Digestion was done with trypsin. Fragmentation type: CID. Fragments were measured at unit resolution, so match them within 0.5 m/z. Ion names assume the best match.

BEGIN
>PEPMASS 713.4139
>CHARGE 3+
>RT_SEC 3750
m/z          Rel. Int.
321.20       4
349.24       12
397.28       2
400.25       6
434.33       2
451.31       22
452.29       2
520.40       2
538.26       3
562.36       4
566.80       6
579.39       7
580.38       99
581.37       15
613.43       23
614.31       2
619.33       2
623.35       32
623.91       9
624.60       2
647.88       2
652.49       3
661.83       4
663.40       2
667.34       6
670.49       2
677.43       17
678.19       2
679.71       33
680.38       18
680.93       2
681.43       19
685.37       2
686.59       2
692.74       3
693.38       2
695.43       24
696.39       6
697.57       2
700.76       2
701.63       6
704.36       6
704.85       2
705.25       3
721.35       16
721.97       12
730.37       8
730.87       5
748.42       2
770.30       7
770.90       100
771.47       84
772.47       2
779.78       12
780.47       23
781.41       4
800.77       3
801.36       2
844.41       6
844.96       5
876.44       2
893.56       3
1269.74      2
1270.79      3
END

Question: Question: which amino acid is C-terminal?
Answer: Lysine (K)

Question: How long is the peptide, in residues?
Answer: 13 residues in total.

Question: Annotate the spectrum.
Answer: 451.31 (y1 +K(+304.21)) | 580.38 (y2 +E) | 780.47 (y4 +TV) | 893.56 (y5 +I) | 520.40 (b2 +(+304.21)-SQ) | 619.33 (b3 +V) | 748.42 (b4 +E) | 876.44 (b5 +Q) | 566.80 (b7++ +QQ) | 623.35 (b8++ +L) | 680.38 (b9++ +I) | 779.78 (b11++ +TV) | 434.33 (y1-NH3) | 562.36 (y2-H2O) | 721.35 (b10-H2O++) | 770.90 (b11-H2O++) | 452.29 (y1 isotope) | 581.37 (y2 isotope) | 781.41 (y4 isotope)

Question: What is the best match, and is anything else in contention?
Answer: (+304.21)-SQVEQQQLITVEK(+304.21) (secure)

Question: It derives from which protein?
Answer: ATPase family AAA domain-containing protein 2 (ATAD2, Q6PL18), residues 1302 to 1314.